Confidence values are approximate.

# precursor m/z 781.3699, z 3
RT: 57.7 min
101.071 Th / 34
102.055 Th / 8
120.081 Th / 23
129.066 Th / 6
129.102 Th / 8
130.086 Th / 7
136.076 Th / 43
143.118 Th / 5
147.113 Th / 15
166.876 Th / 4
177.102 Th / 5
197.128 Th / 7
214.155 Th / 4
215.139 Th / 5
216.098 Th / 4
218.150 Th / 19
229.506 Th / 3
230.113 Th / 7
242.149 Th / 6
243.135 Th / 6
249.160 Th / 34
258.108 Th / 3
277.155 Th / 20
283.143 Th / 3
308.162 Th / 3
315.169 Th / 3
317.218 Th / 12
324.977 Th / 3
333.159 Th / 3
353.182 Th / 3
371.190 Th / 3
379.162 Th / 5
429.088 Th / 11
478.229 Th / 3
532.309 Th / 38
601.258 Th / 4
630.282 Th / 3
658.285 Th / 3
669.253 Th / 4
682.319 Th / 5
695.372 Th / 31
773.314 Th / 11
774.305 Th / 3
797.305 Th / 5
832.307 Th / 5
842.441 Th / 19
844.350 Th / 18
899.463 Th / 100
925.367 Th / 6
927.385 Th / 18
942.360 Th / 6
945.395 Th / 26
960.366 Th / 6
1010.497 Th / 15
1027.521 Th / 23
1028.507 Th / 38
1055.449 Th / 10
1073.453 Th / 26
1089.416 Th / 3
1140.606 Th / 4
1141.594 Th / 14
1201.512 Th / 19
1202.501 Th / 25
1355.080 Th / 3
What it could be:
  IYEDHDATQQLQ(deam)GFYSQVAK (90%)
Elemental formula: C104H152N26O36 | Precursor mass error: +0.7 ppm | Share of listed intensity explained: 80% | Observed mass: 2341.088 Da | Stretches of unproven order: I1-Y2, E3-H5, S16-Q17
Peak assignments: {"y1": 147.113, "y2": 218.150, "y3": 317.218, "y5": 532.309, "y6": 695.372, "y7": 842.441, "y8": 899.463, "y9": 1028.507, "y10": 1141.594, "b2": 277.155, "b5": 658.285, "b6": 773.314, "b7": 844.350, "b8": 945.395, "b9": 1073.453, "b10": 1201.512, "b10++": 601.258, "y1-H2O": 129.102, "y1-NH3": 130.086, "y9-H2O": 1010.497, "b8-H2O": 927.385, "b9-H2O": 1055.449, "a2": 249.160, "int. QL-CO": 214.155, "int. LQ(deam)-CO": 215.139, "int. SQ": 216.098, "int. TQ": 230.113, "int. QL": 242.149, "int. LQ(deam)": 243.135, "int. SQV": 315.169, "int. QLQ(deam)": 371.190, "int. YSQ": 379.162, "int. YSQV": 478.229, "imm(Q)": 101.071, "imm(E)": 102.055, "imm(F)": 120.081, "imm(Y)": 136.076}

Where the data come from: Derived from Homo sapiens. The sample: clinical group: histologically normal; time: adult; material: monocytes; extract: SDS-PAGE gel protein fractionation; method: gel fractionation, LTQ Orbitrap Velos; fraction: 16. Digestion enzyme: trypsin. The peptide ions were fragmented by HCD.